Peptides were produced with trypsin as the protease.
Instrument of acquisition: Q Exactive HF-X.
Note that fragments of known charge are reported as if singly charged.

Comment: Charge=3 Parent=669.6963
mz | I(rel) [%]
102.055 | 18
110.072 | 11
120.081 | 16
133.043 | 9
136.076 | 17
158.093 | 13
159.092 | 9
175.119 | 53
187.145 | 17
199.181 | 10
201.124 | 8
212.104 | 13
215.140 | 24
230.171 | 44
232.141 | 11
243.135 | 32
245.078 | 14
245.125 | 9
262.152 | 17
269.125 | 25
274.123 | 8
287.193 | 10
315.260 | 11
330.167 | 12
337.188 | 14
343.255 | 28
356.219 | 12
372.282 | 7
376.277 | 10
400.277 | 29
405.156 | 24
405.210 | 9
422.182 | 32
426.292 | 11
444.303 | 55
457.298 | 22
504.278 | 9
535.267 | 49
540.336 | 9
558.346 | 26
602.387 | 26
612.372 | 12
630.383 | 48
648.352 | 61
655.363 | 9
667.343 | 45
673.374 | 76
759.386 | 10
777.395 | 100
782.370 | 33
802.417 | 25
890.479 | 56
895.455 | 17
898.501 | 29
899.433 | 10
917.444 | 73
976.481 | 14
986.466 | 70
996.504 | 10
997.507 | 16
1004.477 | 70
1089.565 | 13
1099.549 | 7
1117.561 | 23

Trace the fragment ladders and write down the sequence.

The uncharged mass of the precursor at m/z 669.6963 (3+) is 2006.067 Da.

y series, read from the C-terminus, starting from water plus a proton (19.018):
y1 175.119: +156.101 = R
y3 405.210: +230.091 = a gap that may be E + T, or M + V (this step gives no order)
y4 504.278: +99.068 = V
y5 667.343: +163.065 = Y
y6 782.370: +115.027 = D
y7 895.455: +113.085 = L/I
y8 996.504: +101.049 = T
Last y ion to MH+: 1010.57 = residues left unassigned

The b-ion series, read from the N-terminus, with a start of 1.007 (one proton):
b1 343.255: +342.248 = L/I with the terminal +229.16
b2 444.303: +101.048 = T
b3 630.383: +186.080 = W
b ion 898.501: +268.118 = a gap that may be H + M (this step gives no order)

From b 898.501, y 996.504 and the neutral mass: 113.08 = L/I

These singly charged ions give only part of the sequence: [TMT6plex]-LTW<gap 268.118>LTLDYV<gap 230.091>R. L is written for L/I.

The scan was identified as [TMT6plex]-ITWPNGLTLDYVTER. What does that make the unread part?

The gap of 268.118 is PNG, calculated 268.117.
The gap of 230.091 is TE, calculated 230.090.
Total: 2006.068 Da calculated, 2006.067 Da from the precursor.

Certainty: 99%
Matched peaks: b2 (444.303) | y1 (175.119) | b3 (630.383) | y5 (667.343) | cleaved tag (230.171) | y6 (782.370) | b6 (898.501) | b1 (343.255) | a3 (602.387) | int PNG (269.125) | immonium E (102.055) | y7 (895.455) | immonium Y (136.076) | y1-NH3 (158.093) | b3-H2O (612.372) | int TLD (330.167) | a1 (315.260) | b2-H2O (426.292) | y8 (996.504) | y4 (504.278) | immonium W (159.092) | y3 (405.210)